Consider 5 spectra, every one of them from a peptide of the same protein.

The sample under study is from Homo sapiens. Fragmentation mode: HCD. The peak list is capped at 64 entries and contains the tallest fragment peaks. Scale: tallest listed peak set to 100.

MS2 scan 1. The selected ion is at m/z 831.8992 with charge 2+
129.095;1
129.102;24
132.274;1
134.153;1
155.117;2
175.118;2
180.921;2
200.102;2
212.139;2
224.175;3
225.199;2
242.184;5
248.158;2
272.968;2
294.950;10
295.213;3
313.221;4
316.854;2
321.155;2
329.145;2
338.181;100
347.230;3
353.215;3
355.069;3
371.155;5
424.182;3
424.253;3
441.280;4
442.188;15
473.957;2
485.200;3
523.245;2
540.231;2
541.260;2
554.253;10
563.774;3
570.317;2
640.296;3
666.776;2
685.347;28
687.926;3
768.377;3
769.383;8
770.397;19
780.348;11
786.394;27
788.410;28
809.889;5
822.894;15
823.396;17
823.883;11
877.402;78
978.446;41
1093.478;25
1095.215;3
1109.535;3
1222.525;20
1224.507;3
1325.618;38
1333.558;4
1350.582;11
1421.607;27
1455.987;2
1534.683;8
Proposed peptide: KLAQEDTPPETDYR
Est. probability: 0.99
Interpreted peaks: 175.118 y1, 200.102 int AQ, 224.175 b2-18, 242.184 b2, 295.213 b3-18, 313.221 b3, 321.155 y2-17, 329.145 int AQE, 338.181 y2, 424.253 b4-17, 441.280 b4, 554.253 y4, 570.317 b5, 666.776 y11-18(2+), 685.347 b6, 768.377 b7-18, 780.348 y6, 786.394 b7, 822.894 precursor-18(2+), 823.396 precursor-17(2+), 877.402 y7, 978.446 y8, 1093.478 y9, 1109.535 b10, 1222.525 y10, 1325.618 b12, 1333.558 y11-17, 1350.582 y11, 1421.607 y12, 1534.683 y13

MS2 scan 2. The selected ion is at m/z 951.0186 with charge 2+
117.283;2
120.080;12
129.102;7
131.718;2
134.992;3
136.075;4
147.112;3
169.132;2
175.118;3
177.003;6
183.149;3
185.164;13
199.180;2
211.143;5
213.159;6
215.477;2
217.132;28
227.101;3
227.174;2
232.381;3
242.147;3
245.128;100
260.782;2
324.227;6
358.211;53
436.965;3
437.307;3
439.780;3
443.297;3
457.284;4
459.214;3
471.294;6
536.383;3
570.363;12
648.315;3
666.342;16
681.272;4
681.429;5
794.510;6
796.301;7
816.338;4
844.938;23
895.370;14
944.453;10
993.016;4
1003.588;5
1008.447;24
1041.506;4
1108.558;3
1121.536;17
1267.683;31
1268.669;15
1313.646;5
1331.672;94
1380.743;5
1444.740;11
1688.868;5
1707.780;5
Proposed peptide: IVPFLPLLLVDEM(ox)EEK
Est. probability: 0.99
Interpreted peaks: 120.080 immonium F, 129.102 y1-18, 147.112 y1, 183.149 int LP-28, 185.164 a2, 199.180 int LL-28, 211.143 int LP, 213.159 b2, 217.132 int PF-28, 227.174 int LL, 245.128 int PF, 324.227 int LPL, 358.211 int PFL, 437.307 int LPLL, 457.284 b4, 471.294 int FLPL, 570.363 b5, 666.342 y11(2+), 681.272 y5, 681.429 int PFLPLL, 796.301 y6, 844.938 y14(2+), 895.370 y7, 944.453 y8-64, 1008.447 y8, 1121.536 y9, 1313.646 y11-18, 1331.672 y11, 1444.740 y12, 1688.868 y14

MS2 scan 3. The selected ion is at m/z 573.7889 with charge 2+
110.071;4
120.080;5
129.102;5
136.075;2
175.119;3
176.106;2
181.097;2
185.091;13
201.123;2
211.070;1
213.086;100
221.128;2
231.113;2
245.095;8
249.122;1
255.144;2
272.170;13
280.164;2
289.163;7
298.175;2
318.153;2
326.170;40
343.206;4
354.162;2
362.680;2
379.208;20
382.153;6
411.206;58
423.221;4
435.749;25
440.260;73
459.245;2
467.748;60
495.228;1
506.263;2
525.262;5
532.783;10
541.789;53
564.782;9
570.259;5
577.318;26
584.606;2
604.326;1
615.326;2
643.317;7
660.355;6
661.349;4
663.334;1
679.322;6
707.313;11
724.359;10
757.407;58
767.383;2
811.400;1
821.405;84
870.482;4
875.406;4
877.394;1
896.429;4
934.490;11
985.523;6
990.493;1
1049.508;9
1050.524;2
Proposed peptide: PDLPM(ox)HPAPR
Est. probability: 0.99
Interpreted peaks: 110.071 immonium H, 175.119 y1, 185.091 a2, 213.086 b2, 245.095 int PM(ox), 255.144 y2-17, 272.170 y2, 289.163 y5(2+), 298.175 a3, 326.170 b3, 343.206 y3, 354.162 b6(2+), 362.680 y6(2+), 379.208 y7-64(2+), 382.153 int PM(ox)H, 411.206 y7(2+), 423.221 b4, 435.749 y8-64(2+), 440.260 y4, 467.748 y8(2+), 506.263 b5-64, 525.262 y9(2+), 541.789 precursor-64(2+), 564.782 precursor-18(2+), 570.259 b5, 577.318 y5, 643.317 b6-64, 660.355 y6-64, 679.322 a6, 707.313 b6, 724.359 y6, 757.407 y7-64, 821.405 y7, 875.406 b8, 934.490 y8, 985.523 y9-64, 1049.508 y9

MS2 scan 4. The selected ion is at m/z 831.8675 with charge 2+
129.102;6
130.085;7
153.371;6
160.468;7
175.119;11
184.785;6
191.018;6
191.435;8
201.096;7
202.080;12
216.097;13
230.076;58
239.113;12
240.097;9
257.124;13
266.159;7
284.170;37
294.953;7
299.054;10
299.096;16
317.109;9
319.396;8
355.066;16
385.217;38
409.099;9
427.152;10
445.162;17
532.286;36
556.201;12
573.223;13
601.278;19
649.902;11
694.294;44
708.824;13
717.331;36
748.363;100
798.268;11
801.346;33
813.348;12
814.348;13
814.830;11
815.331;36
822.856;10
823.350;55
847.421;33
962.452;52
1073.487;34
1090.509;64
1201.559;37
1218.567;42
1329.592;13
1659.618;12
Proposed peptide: NDSQQQDVSEFTHK
Est. probability: 0.99
Interpreted peaks: 129.102 y1-18, 130.085 y1-17, 202.080 a2, 216.097 int SQ, 230.076 b2, 239.113 int TH, 257.124 int QQ, 266.159 y2-18, 284.170 y2, 299.096 b3-18, 317.109 b3, 385.217 y3, 427.152 b4-18, 445.162 b4, 532.286 y4, 556.201 b5-17, 573.223 b5, 601.278 y10-17(2+), 708.824 y12-17(2+), 717.331 y12(2+), 748.363 y6, 822.856 precursor-18(2+), 823.350 precursor-17(2+), 847.421 y7, 962.452 y8, 1073.487 y9-17, 1090.509 y9, 1218.567 y10, 1329.592 y11-17

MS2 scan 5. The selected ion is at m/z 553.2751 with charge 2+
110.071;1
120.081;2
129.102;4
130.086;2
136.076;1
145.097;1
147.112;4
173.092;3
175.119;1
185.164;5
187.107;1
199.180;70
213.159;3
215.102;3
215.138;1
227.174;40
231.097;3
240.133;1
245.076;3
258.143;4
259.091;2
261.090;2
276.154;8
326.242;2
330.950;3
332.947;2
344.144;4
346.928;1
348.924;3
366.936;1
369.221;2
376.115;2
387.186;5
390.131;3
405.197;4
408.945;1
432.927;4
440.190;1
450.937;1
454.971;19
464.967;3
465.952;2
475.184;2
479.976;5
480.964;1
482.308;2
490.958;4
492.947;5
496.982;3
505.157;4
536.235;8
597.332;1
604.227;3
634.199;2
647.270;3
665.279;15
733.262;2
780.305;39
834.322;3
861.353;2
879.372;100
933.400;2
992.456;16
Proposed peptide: LLVDEMEEK
Est. probability: 0.99
Interpreted peaks: 129.102 y1-18, 130.086 y1-17, 147.112 y1, 185.164 int LV-28, 187.107 int VD-28, 199.180 a2, 213.159 int LV, 215.102 int VD, 227.174 b2, 231.097 int EE-28, 245.076 int DE, 258.143 y2-18, 259.091 int EE, 261.090 int EM, 276.154 y2, 326.242 b3, 344.144 int VDE, 376.115 int DEM, 387.186 y3-18, 390.131 int EME, 405.197 y3, 440.190 y7(2+), 475.184 int VDEM, 505.157 int DEME, 536.235 y4, 647.270 y5-18, 665.279 y5, 780.305 y6, 879.372 y7, 992.456 y8

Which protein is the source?
Ubiquitin carboxyl-terminal hydrolase 25 (USP25, Q9UHP3).

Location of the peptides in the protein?
NDSQQQDVSEFTHK (256-269), PDLPMHPAPR (529-538), KLAQEDTPPETDYR (790-803), IVPFLPLLLVDEMEEK (962-977), LLVDEMEEK (969-977).

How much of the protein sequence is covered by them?
Sequence coverage is 5% (54 of 1055 residues).